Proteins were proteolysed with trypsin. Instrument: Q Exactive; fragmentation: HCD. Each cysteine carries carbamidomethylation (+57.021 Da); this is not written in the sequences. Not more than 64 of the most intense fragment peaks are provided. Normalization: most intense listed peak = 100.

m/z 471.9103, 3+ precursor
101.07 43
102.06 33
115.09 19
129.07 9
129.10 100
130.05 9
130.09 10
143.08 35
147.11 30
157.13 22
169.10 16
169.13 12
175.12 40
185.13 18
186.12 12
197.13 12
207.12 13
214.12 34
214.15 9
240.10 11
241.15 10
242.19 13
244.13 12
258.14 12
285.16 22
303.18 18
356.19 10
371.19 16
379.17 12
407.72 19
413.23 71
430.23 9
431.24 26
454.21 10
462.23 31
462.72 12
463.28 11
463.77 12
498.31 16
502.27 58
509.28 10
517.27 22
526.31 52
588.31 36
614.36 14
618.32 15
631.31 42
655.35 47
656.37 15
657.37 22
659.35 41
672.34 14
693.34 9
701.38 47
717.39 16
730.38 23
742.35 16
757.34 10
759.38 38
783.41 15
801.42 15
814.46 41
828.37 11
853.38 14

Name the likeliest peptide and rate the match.
RQQLEQEAQQR [very strong]

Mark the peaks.
101.07,immonium Q
102.06,immonium E
175.12,y1
207.12,b3²⁺
303.18,y2
371.19,y6-H2O²⁺
413.23,b3
431.24,y3
498.31,a4
502.27,y4
509.28,b4-NH3
526.31,b4
631.31,y5
655.35,b5
742.35,y6-NH3
759.38,y6
783.41,b6

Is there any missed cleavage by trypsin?
1, on the C-terminal side of R1.

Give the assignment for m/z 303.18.
m/z 303.18 is due to y2, that is, the last 2 residues (QR), charge 1+.

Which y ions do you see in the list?
y1, y2, y3, y4, y5 and y6.